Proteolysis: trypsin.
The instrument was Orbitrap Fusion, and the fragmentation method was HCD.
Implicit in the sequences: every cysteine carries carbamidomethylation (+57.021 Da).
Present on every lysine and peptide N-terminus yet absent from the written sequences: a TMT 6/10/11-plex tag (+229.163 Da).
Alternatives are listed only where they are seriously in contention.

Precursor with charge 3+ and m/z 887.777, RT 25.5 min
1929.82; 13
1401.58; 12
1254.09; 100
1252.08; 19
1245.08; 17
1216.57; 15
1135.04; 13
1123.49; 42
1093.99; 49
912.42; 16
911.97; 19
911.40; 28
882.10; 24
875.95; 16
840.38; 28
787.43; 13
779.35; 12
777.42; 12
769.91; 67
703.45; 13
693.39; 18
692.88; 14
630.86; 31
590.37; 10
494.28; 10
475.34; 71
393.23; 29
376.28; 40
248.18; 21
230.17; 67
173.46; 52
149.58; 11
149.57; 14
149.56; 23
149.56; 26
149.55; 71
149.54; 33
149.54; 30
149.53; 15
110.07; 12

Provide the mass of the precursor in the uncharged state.
Evaluating 3 × (m/z − 1.00728) gives 2660.309 Da.

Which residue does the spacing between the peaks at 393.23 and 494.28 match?
For a gap of 101.05, the match is threonine (T), with residue mass 101.05.

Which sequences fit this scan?
YTCGEAPDYDRSQWLDVK
ID confidence: 0.99

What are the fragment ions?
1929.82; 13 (unassigned)
1401.58; 12 (b10)
1254.09; 100 (unassigned)
1252.08; 19 (unassigned)
1245.08; 17 (unassigned)
1216.57; 15 (unassigned)
1135.04; 13 (y17++)
1123.49; 42 (b8)
1093.99; 49 (b16++)
912.42; 16 (unassigned)
911.97; 19 (unassigned)
911.40; 28 (unassigned)
882.10; 24 (precursor-NH3+++)
875.95; 16 (y12++)
840.38; 28 (b5)
787.43; 13 (unassigned)
779.35; 12 (b11++)
777.42; 12 (unassigned)
769.91; 67 (y10++)
703.45; 13 (y4)
693.39; 18 (unassigned)
692.88; 14 (unassigned)
630.86; 31 (y8++)
590.37; 10 (y3)
494.28; 10 (b2)
475.34; 71 (y2)
393.23; 29 (b1)
376.28; 40 (y1)
248.18; 21 (unassigned)
230.17; 67 (intact tag)
173.46; 52 (unassigned)
149.58; 11 (unassigned)
149.57; 14 (unassigned)
149.56; 23 (unassigned)
149.56; 26 (unassigned)
149.55; 71 (unassigned)
149.54; 33 (unassigned)
149.54; 30 (unassigned)
149.53; 15 (unassigned)
110.07; 12 (unassigned)

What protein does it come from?
Glutathione S-transferase Mu 3 (GSTM3, P21266), residues 37 to 54.